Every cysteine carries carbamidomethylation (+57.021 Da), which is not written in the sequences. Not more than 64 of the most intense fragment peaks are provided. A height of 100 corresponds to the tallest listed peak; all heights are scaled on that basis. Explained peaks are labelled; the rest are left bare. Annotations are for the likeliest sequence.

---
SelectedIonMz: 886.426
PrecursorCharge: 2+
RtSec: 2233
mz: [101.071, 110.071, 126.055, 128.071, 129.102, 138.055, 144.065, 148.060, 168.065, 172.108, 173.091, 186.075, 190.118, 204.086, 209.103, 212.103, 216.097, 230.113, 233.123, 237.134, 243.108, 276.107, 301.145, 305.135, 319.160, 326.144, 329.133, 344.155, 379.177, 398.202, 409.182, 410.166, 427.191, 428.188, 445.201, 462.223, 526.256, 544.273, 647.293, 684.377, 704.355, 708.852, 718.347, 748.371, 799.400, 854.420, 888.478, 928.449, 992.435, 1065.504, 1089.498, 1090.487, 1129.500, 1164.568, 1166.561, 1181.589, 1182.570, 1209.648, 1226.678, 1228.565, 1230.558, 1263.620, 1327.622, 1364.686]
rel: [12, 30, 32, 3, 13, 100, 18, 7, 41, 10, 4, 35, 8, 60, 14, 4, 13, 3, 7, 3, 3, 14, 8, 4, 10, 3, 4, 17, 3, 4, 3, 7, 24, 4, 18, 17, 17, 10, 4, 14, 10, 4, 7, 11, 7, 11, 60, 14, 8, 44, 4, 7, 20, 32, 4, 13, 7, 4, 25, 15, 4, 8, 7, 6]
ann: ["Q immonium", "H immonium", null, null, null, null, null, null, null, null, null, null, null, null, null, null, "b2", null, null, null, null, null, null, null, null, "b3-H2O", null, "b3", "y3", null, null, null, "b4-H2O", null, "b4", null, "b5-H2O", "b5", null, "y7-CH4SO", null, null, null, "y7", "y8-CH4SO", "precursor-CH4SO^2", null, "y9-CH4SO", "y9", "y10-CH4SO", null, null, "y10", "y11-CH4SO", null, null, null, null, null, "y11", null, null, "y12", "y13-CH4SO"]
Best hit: TNQTVVHEDNAAIRGM[Oxidation]
P(correct): 0.99
Runners-up: none found
PTMs: oxidation on M16; Formula: C71H118N24O27S; Calculated monoisotopic mass: 1770.8319 Da; Matched intensity: 36%; Backbone bonds with an ion: 8 of 15; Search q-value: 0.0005; Protein match: Large ribosomal subunit protein uL30 (rpmD, P19947); Specificity: one end was not made by the enzyme

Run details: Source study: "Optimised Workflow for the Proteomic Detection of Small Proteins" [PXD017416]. Sample source (organism): Bacillus subtilis subsp. subtilis str. 168. Conditions of this sample: strain: 168 trp+; material: cells (intracellular proteins); extract: Lys-C digest; method: Q Exactive, HCD. For these spectra the fragmentation method was HCD.